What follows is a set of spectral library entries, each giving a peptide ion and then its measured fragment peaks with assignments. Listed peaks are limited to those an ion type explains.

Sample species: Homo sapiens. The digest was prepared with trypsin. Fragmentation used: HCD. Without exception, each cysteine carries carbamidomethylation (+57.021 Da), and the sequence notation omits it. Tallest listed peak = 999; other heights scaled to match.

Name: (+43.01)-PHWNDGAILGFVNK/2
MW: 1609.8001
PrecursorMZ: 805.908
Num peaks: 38
120.081 251 Imm-F
129.102 382 y1-H2O
130.086 89 y1-NH3
147.113 163 y1
159.092 62 Imm-W
177.102 57 int GF-CO
205.097 57 int GF
243.145 78 y2-H2O
244.129 194 y2-NH3
250.130 99 a2
261.156 692 y2
278.125 999 b2
296.151 111 int HW-CO
304.165 51 int GFV
318.181 80 int LGF
324.145 89 int HW
358.136 117 int NDGA
360.224 255 y3
436.206 82 a3
464.204 140 b3
467.710 59 b8 2+
507.292 116 y4
553.215 59 int HWND
564.314 367 y5
677.398 252 y6
735.876 81 y13 2+
750.294 51 b6
790.481 88 y7
793.338 66 a7
821.332 476 b7
918.541 106 y9
934.416 319 b8
1033.570 65 y10
1047.496 66 b9
1104.523 183 b10
1147.611 214 y11
1251.587 51 b11
1333.689 220 y12
Confidence in the match: firm

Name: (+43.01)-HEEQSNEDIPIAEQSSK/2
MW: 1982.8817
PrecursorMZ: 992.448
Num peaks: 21
153.078 47 a1
181.072 50 b1
310.114 82 b2
321.176 61 y3
439.160 146 b3
449.236 173 y4
550.195 82 b4-NH3
578.280 61 y5
637.228 48 b5-NH3
649.319 264 y6
762.402 39 y7
841.437 46 y8-H2O
859.449 999 y8
972.528 176 y9
995.341 198 b8-NH3
1087.570 162 y10
1108.419 198 b9-NH3
1125.446 155 b9
1330.651 154 y12
1417.691 177 y13
1528.717 124 y14-NH3
Confidence in the match: firm

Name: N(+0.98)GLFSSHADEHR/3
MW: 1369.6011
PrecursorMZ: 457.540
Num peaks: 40
110.071 254 Imm-H
120.081 499 Imm-F
145.060 164 a2
173.055 188 b2
175.119 429 y1
197.103 47 int SH-CO
207.112 95 int FS-CO
209.103 84 int HA
217.097 54 int FS-H2O
225.098 179 int SH
235.106 49 int FS
258.144 195 a3
286.140 93 b3
294.118 63 int SSH-H2O
294.166 65 y2-H2O
296.134 35 int SHA
312.131 75 int SSH
312.177 815 y2
324.130 59 int HAD
373.669 52 y6-H2O 2+
382.674 808 y6 2+
405.213 55 int GLFS
411.161 42 int SHAD
417.185 128 y7-H2O 2+
423.213 45 y3-H2O
426.190 434 y7 2+
441.222 415 y3
453.171 79 int HADE
459.198 62 int FSSH
460.701 144 y8-H2O 2+
469.706 699 y8 2+
534.235 218 y9-H2O 2+
543.240 909 y9 2+
556.246 464 y4
599.782 95 y10 2+
609.278 34 y5-H2O
627.284 999 y5
764.342 225 y6
851.373 162 y7
938.404 130 y8
Confidence in the match: firm

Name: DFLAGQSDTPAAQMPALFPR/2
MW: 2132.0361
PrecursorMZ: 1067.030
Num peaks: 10
235.108 95 a2
263.102 118 b2
272.171 196 y2
376.187 185 b3
419.240 327 y3
447.222 116 b4
700.416 665 y6
831.454 310 y7
1198.638 999 y11
1686.822 144 y16
Confidence in the match: firm

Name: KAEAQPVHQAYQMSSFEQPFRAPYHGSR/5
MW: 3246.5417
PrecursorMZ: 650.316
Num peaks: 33
319.172 82 y3
396.541 77 y10 3+
396.875 84 y10 3+ isotope
431.232 55 b8 2+
456.233 64 y4
495.261 146 b9 2+
528.278 121 b5
530.781 279 b10 2+
545.781 51 y9 2+
594.308 999 y10 2+
603.798 53 b11-NH3 2+
612.314 346 b11 2+
658.336 384 y11 2+
667.831 87 b12-NH3 2+
676.342 500 b12 2+
714.350 113 y12-NH3 2+
716.352 51 y6
722.858 439 y12 2+
724.397 111 b7
741.861 125 b13 2+
742.362 148 b13 2+ isotope
776.367 89 b14-H2O 2+
787.381 69 y7
796.392 327 y13 2+
819.888 174 b15-H2O 2+
828.897 60 b15 2+
839.907 538 y14 2+
861.456 135 b8
874.417 83 y15-H2O 2+
883.423 548 y15 2+
902.423 61 b16 2+
948.946 209 y16 2+
1223.613 70 b11
Confidence in the match: firm